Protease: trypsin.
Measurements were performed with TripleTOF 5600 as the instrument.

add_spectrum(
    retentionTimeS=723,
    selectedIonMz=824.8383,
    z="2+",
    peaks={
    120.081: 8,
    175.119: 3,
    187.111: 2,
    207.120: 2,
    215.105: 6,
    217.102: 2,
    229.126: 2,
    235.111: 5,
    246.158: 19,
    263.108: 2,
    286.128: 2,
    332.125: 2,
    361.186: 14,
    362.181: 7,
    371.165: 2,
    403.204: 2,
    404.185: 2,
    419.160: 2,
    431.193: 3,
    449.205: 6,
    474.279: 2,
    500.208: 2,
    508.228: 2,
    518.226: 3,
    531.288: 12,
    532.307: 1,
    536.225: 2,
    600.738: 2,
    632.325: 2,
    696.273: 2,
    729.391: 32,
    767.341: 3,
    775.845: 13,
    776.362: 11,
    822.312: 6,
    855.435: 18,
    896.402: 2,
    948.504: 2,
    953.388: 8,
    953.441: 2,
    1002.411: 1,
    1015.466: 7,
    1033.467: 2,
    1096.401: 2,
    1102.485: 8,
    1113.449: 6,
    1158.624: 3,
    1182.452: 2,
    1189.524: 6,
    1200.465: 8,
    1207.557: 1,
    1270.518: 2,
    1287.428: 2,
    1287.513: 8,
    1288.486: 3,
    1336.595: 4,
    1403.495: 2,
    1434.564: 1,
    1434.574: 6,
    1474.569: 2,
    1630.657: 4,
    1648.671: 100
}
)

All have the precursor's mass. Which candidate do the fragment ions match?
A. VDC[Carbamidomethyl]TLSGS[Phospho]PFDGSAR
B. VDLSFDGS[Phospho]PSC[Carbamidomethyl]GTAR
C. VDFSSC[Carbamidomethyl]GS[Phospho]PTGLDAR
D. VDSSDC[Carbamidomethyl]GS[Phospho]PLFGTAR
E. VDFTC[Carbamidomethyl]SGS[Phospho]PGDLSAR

VDFSSC[Carbamidomethyl]GS[Phospho]PTGLDAR, candidate C.

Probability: 99%
Identified fragments: immonium F = 120.081; y(1) = 175.119; a(2) = 187.111; b(2) = 215.105; y(2)-NH3 = 229.126; y(2) = 246.158; y(3) = 361.186; b(4)-H2O = 431.193; b(4) = 449.205; y(10)-H3PO4++ = 508.228; b(5)-H2O = 518.226; y(5) = 531.288; b(5) = 536.225; y(11)++ = 600.738; y(6) = 632.325; b(6) = 696.273; y(7) = 729.391; p-H3PO4++ = 775.845; b(8)-H3PO4 = 822.312; y(9)-H3PO4 = 855.435; y(8) = 896.402; y(10)-H3PO4 = 1015.466; y(10)-NH3 = 1096.401; y(11)-H3PO4 = 1102.485; y(10) = 1113.449; y(11)-H2O = 1182.452; y(12)-H3PO4 = 1189.524; y(11) = 1200.465; y(12) = 1287.513; b(12) = 1288.486; y(13)-H3PO4 = 1336.595; b(13) = 1403.495; y(13) = 1434.574; b(14) = 1474.569; p = 1648.671